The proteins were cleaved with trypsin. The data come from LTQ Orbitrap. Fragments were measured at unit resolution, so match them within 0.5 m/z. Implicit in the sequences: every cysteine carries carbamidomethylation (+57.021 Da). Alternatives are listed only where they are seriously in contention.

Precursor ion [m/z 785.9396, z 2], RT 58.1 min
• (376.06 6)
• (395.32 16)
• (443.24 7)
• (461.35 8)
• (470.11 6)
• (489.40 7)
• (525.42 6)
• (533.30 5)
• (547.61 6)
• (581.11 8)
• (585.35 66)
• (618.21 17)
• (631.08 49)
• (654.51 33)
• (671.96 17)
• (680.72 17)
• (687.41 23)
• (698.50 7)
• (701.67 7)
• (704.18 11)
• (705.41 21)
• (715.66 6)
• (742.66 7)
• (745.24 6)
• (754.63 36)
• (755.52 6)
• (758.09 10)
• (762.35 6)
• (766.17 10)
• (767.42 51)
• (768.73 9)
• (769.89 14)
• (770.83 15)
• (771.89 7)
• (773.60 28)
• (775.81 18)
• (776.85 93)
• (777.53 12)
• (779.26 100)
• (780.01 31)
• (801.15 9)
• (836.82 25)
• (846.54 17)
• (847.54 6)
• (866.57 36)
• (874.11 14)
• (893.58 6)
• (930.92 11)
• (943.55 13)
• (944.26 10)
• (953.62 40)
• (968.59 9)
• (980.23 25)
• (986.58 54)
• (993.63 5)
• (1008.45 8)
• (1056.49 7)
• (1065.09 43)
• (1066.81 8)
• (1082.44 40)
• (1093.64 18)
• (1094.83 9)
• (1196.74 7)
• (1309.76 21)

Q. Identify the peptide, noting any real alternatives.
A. IDFIESPALPILDK (99%)

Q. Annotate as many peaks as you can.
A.
* 585.35 = y5
* 698.50 = y6
* 866.57 = y8
* 953.62 = y9
* 1082.44 = y10
* 671.96 = y12++
* 489.40 = b4
* 618.21 = b5
* 705.41 = b6
* 986.58 = b9
* 1196.74 = b11
* 1309.76 = b12
* 687.41 = b6-H2O
* 968.59 = b9-H2O
* 461.35 = a4
* 776.85 = parent-H2O++

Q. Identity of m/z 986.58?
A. m/z 986.58 corresponds to b9, i.e. the first 9 residues (IDFIESPAL), charge 1+.